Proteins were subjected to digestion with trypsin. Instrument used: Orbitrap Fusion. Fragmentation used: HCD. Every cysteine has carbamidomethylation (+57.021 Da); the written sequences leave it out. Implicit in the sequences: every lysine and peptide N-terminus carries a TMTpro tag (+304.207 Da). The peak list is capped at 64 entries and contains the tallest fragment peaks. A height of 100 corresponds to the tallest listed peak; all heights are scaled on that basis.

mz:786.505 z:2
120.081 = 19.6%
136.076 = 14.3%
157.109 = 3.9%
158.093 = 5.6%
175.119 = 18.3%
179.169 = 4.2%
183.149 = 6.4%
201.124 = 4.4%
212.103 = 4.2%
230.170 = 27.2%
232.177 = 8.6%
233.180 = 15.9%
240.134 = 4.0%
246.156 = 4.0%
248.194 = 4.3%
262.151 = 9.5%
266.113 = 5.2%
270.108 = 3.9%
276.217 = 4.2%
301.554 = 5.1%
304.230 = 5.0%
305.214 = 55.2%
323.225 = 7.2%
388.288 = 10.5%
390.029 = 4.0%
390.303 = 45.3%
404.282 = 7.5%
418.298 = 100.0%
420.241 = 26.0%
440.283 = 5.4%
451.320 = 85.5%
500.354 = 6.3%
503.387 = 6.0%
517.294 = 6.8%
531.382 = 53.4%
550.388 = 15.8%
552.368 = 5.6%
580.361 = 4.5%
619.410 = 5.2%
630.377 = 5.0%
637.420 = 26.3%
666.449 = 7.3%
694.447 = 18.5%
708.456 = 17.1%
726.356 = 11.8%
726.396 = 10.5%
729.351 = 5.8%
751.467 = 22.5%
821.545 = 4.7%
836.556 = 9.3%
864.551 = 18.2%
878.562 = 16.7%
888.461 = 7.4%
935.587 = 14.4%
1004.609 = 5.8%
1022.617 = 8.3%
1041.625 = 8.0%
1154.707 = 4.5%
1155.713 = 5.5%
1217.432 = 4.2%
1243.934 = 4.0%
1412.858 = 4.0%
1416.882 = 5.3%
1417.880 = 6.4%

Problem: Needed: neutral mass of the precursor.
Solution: 1570.995 Da, from (m/z − 1.00728) × 2.

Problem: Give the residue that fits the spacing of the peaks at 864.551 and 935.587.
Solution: The spacing of 71.036 matches alanine (A), whose residue mass is 71.037.

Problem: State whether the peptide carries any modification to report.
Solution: No, there is none to report.

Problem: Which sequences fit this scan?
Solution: LLYGLASVK (0.99)

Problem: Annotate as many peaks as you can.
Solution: imm Y = 136.076, tag ion = 305.214, a1 = 390.303, b1 = 418.298, y1 = 451.320, a2 = 503.387, b2 = 531.382, y2 = 550.388, y3-H2O = 619.410, y3 = 637.420, a3 = 666.449, b3 = 694.447, y4 = 708.456, b4 = 751.467, y5 = 821.545, a5 = 836.556, b5 = 864.551, y6 = 878.562, b6 = 935.587, b7-H2O = 1004.609, b7 = 1022.617, y7 = 1041.625, y8 = 1154.707, y8 iso1 = 1155.713